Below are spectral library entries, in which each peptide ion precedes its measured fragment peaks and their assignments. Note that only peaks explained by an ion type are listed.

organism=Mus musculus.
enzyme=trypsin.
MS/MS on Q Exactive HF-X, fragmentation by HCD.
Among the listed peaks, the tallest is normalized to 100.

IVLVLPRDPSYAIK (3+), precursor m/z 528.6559
129.102 39 (y1-H2O)
136.076 21 (Imm-Y)
147.113 36 (y1)
185.165 100 (a2)
213.160 50 (b2)
260.197 17 (y2)
312.229 4 (internal VLV)
326.245 5 (b3)
331.235 5 (y3)
482.275 3 (internal LPRD)
580.327 10 (y10++)
678.384 15 (y6)
686.404 30 (y12++)
735.940 9 (y13++)
1159.641 3 (y10)
P(correct): 99%

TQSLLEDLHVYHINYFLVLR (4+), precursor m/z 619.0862
173.129 100 (internal SL-CO)
175.119 34 (y1)
201.124 63 (internal SL)
230.114 72 (b2)
233.165 28 (internal FL-CO)
243.133 14 (internal LE)
251.150 20 (internal LH)
261.160 18 (internal FL)
301.130 7 (internal YH)
314.208 11 (internal SLL)
317.146 13 (b3)
358.161 18 (internal LED)
366.177 12 (internal DLH)
387.272 21 (y3)
400.199 11 (internal HVY)
465.243 11 (internal DLHV)
495.221 12 (internal EDLH)
500.356 49 (y4)
647.427 46 (y5)
787.439 24 (y12++)
787.938 30 (y12++ isotope)
810.490 40 (y6)
843.977 16 (y13++)
924.532 94 (y7)
966.010 38 (y15++)
1022.554 40 (y16++)
1037.622 35 (y8)
1174.673 25 (y9)
1337.733 42 (y10)
1436.822 13 (y11)
P(correct): 99%